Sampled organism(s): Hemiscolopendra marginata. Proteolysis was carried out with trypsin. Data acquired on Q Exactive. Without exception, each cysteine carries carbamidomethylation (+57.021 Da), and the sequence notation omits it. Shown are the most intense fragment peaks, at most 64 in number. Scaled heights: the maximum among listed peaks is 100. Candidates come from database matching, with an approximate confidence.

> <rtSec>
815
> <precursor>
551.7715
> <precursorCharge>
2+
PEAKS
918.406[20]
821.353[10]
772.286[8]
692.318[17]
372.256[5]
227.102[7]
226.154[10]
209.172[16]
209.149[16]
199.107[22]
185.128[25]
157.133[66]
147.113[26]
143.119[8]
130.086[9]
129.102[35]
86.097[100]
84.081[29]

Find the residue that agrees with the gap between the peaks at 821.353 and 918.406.
Here the gap is 97.053, a match for proline (P) with its residue mass of 97.053.

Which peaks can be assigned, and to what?
imm. K-NH3 = 84.081; imm. L/I = 86.097; y1-H2O = 129.102; y1-NH3 = 130.086; y1 = 147.113; a2 = 157.133; b2 = 185.128; PE-CO internal = 199.107; PK internal = 226.154; PE internal = 227.102; y3 = 372.256; y5 = 692.318; y6 = 821.353; y7 = 918.406

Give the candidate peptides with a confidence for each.
LAPECCPKK
Match probability: 0.99

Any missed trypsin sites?
The peptide has 1, after K8.